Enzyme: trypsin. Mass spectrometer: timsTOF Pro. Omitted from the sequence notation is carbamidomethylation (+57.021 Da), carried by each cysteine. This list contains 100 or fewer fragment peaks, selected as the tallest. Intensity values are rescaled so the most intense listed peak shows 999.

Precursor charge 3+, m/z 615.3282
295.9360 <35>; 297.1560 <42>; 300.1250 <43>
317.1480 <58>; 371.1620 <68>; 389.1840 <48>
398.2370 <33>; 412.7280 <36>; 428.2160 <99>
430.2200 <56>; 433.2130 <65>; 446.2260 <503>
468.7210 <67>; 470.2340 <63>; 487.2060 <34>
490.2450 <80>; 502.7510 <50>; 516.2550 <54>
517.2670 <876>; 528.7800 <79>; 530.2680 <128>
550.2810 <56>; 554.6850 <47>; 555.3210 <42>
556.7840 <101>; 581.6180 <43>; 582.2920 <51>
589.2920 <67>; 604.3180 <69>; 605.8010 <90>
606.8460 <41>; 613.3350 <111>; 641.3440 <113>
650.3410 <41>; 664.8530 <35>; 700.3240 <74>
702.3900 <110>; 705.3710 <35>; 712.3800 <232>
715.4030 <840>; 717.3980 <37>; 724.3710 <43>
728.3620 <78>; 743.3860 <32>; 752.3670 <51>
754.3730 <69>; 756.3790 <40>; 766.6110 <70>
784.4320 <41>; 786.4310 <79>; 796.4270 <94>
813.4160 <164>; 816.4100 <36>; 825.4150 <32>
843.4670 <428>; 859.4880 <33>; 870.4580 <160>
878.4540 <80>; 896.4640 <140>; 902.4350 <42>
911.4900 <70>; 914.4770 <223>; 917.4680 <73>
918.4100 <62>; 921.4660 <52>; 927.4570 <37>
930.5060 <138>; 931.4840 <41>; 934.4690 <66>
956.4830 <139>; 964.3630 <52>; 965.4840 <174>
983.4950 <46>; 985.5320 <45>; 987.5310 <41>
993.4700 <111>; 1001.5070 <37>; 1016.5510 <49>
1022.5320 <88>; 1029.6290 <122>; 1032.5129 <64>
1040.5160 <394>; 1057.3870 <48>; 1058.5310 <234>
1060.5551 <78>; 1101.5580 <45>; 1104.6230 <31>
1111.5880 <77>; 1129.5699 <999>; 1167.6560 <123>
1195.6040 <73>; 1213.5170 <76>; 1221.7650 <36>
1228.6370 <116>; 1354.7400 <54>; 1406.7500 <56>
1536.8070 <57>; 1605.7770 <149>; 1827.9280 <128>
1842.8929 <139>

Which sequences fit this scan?
- AGVIHYATTSGAVVAPDSK [very high, 99%]

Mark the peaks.
m/z 317.1480: int TSGA
m/z 428.2160: y4-18
m/z 446.2260: y4
m/z 517.2670: y5
m/z 641.3440: b6
m/z 712.3800: b7
m/z 715.4030: y7
m/z 786.4310: y8
m/z 843.4670: y9
m/z 878.4540: y18-17(2+)
m/z 896.4640: b9-18
m/z 914.4770: b9
m/z 930.5060: y10
m/z 983.4950: b10-18
m/z 1001.5070: b10
m/z 1040.5160: b11-18
m/z 1058.5310: b11
m/z 1129.5699: b12
m/z 1228.6370: b13

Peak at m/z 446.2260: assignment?
The peak at m/z 446.2260 is assigned to y4, which represents the last 4 residues (PDSK), charge 1+.

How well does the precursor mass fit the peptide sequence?
Since the calculated m/z is 615.3231, the error works out to +8.2 ppm.

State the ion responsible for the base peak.
The peak at m/z 1129.5699 is the ion b12, which here means the first 12 residues (AGVIHYATTSGA), charge 1+.